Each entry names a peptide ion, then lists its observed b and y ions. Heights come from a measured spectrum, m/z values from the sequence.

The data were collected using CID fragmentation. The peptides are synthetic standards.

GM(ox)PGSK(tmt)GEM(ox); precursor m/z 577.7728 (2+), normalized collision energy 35
205.064 1 b2
295.096 1 y2
352.117 1 y3
475.744 100 y7++
495.250 3 b8++
709.375 2 y4
796.407 1 y5
803.428 3 b6
950.481 7 y7
989.492 3 b8

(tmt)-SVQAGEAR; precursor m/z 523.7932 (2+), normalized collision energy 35
175.119 13 y1
246.156 59 y2
316.162 1 y6++
317.202 8 b1
375.199 2 y3
416.271 7 b2
432.220 3 y4
503.257 6 y5
544.329 12 b3
615.366 10 b4
631.316 5 y6
672.388 9 b5
730.384 8 y7
801.430 100 b6
872.468 16 b7

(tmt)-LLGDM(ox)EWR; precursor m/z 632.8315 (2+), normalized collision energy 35
343.254 27 b1
361.198 100 y2
456.338 18 b2
628.387 36 b4
904.465 64 b6
922.409 18 y7

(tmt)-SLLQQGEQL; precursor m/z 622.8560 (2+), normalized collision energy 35
260.160 31 y2
317.202 3 b1
389.203 3 y3
430.286 13 b2
446.225 18 y4
543.370 85 b3
574.283 51 y5
671.429 100 b4
702.342 48 y6
799.488 81 b5
815.426 9 y7
856.509 22 b6
928.510 3 y8
985.552 100 b7
1113.610 3 b8

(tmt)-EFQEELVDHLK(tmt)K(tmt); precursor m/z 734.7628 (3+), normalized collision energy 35
359.213 4 b1
367.270 4 y2++
376.276 10 y1
423.812 7 y3++
492.342 100 y4++
506.281 4 b2
549.855 7 y5++
599.390 3 y6++
634.340 4 b3
655.932 8 y7++
678.835 6 b9++
720.453 11 y8++
763.382 6 b4
784.974 3 y9++
846.618 5 y3
849.004 2 y10++
892.425 10 b5
983.677 3 y4
1005.509 6 b6
1098.703 3 y5
1104.578 6 b7
1219.604 38 b8
1310.856 2 y7
1356.663 2 b9

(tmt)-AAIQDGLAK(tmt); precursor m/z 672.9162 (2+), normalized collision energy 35
301.207 13 b1
372.244 22 b2
376.276 16 y1
447.313 16 y2
485.328 25 b3
560.397 4 y3
613.387 16 b4
617.418 100 y4
728.414 86 b5
732.445 16 y5
785.435 6 b6
860.504 21 y6
898.520 11 b7
969.557 12 b8
973.588 14 y7
1044.625 15 y8

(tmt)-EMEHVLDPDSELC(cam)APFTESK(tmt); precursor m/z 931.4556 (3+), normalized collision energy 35
359.213 2 b1
376.276 8 y1
378.681 8 b4++
428.215 5 b5++
463.308 18 y2
469.263 10 y6++
484.757 4 b6++
490.253 3 b2
504.782 4 y7++
542.271 31 b7++
584.797 1 y8++
590.797 3 b8++
592.350 15 y3
619.296 11 b3
641.339 1 y9++
648.311 23 b9++
691.827 4 b10++
693.398 22 y4
749.376 3 y11++
756.355 68 b4
806.890 1 y12++
812.890 72 b12++
840.466 10 y5
855.423 64 b5
892.905 78 b13++
912.930 6 y14++
937.519 100 y6
968.507 25 b6
969.472 12 y15++
976.950 3 b15++
1008.556 41 y7
1019.006 1 y16++
1050.484 12 b16++
1083.534 85 b7
1087.536 3 y17++
1101.008 4 b17++
1152.057 4 y18++
1165.530 12 b18++
1168.587 39 y8
1209.046 6 b19++
1217.577 2 y19++
1281.671 13 y9
1295.614 7 b9
1410.714 2 y10
1497.746 7 y11
1511.689 2 b11
1624.773 3 b12
1709.825 5 y13
1784.803 1 b13
1824.852 1 y14
1855.840 4 b14

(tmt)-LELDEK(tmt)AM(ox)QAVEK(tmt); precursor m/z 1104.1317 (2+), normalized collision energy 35
343.254 3 b1
376.276 24 y1
472.297 5 b2
475.763 12 y6++
505.318 12 y2
585.381 2 b3
593.858 3 b6++
604.387 14 y3
629.376 5 b7++
675.424 6 y4
689.910 3 y8++
700.408 24 b4
702.894 3 b8++
754.431 17 y9++
766.923 5 b9++
802.442 5 b10++
803.482 8 y5
811.945 3 y10++
829.450 100 b5
851.976 6 b11++
868.487 6 y11++
916.497 17 b12++
933.008 12 y12++
950.518 2 y6
1021.555 14 y7
1186.708 6 b6
1257.745 6 b7
1378.813 2 y8
1404.781 5 b8
1507.855 11 y9
1532.839 5 b9
1603.877 3 b10
1622.882 2 y10
1702.945 11 b11
1831.988 20 b12
1865.009 2 y12

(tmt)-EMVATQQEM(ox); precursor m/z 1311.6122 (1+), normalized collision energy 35
490.253 14 b2
589.322 33 b3
652.261 2 y5
660.359 34 b4
723.298 2 y6
761.406 27 b5
822.366 2 y7
889.465 43 b6
953.407 4 y8
1017.524 52 b7
1146.566 100 b8

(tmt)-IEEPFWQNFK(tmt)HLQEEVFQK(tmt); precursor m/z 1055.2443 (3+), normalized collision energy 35
343.254 6 b1
376.276 21 y1
472.297 15 b2
504.334 8 y2
504.782 2 y6++
601.339 33 b3
651.403 21 y3
693.883 4 y9++
698.392 4 b4
750.471 13 y4
845.461 10 b5
872.512 15 y10++
879.514 21 y5
889.488 40 b10++
946.046 13 y11++
958.017 27 b11++
1003.067 52 y12++
1008.556 25 y6
1014.559 58 b12++
1031.540 17 b6
1067.096 4 y13++
1078.588 19 b13++
1136.615 21 y7
1143.110 19 b14++
1159.599 15 b7
1160.136 12 y14++
1207.631 31 b15++
1233.670 6 y15++
1249.699 21 y8
1257.165 12 b16++
1273.641 13 b8
1282.197 100 y16++
1330.699 21 b17++
1346.718 15 y17++
1386.758 23 y9
1394.729 17 b18++
1411.239 13 y18++
1420.710 10 b9
1744.016 6 y10
1777.968 4 b10

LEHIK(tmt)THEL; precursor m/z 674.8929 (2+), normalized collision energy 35
243.134 6 b2
247.142 1 b4++
380.193 17 b3
398.203 15 y3
425.771 12 b5++
428.758 12 y5++
476.295 8 b6++
485.300 4 y6++
493.277 13 b4
499.251 15 y4
544.824 68 b7++
553.830 71 y7++
609.346 100 b8++
618.351 62 y8++
850.535 26 b5
856.509 27 y5
951.582 12 b6
969.593 3 y6
1106.652 1 y7
1235.695 2 y8

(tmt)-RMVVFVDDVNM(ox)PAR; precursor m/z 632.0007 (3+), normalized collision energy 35
343.209 10 y3
431.762 40 b5++
467.208 10 y8++
481.296 20 b6++
538.810 80 b7++
596.323 100 b8++
604.287 20 y5
639.811 30 y11++
645.858 20 b9++
703.356 60 y6
754.865 30 y13++
776.397 20 b11++
818.383 30 y7
860.442 10 b13++
862.517 10 b5
933.409 20 y8